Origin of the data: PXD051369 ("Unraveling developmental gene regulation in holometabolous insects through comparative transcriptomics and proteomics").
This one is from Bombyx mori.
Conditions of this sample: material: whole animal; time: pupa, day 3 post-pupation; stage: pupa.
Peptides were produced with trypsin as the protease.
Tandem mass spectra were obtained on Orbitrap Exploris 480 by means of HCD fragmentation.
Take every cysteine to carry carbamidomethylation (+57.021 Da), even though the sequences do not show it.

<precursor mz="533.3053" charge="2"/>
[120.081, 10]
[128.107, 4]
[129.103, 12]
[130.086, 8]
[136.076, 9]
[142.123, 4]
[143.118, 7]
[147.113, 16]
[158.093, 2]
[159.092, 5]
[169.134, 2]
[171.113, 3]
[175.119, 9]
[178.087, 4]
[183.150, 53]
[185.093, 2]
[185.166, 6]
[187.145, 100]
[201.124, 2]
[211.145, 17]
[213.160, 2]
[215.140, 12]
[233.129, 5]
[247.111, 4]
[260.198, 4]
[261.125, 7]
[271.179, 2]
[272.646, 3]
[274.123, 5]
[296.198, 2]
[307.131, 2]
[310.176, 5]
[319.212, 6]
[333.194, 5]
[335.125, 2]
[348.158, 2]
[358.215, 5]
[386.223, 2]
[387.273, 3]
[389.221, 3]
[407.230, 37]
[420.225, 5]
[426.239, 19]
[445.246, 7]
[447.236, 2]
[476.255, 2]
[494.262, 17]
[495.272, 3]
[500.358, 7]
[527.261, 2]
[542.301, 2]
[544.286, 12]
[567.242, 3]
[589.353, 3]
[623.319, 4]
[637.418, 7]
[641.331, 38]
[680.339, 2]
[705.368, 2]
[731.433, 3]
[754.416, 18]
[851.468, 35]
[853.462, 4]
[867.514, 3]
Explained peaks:
147.11: y1
310.18: y2
407.23: y3
494.26: y4
641.33: y5
754.42: y6
851.47: y7
426.24: y7++
215.14: b2
129.10: y1-H2O
130.09: y1-NH3
389.22: y3-H2O
476.26: y4-H2O
623.32: y5-H2O
187.15: a2
183.15: internal IP-CO
185.09: internal SP
211.15: internal IP
233.13: internal PY-CO
261.13: internal PY
348.16: internal SPY
358.22: internal PIF
445.25: internal PIFS
542.30: internal PIFSP
120.08: imm(F)
136.08: imm(Y)
Suggested sequence: TIPIFSPYK
Match probability: 99%
Modifications: none
Mass error: +5.1 ppm
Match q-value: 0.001
Protein's organism: Bombyx mori
Observed mass: 1064.596 Da
Residues the ladder does not order: T1-I2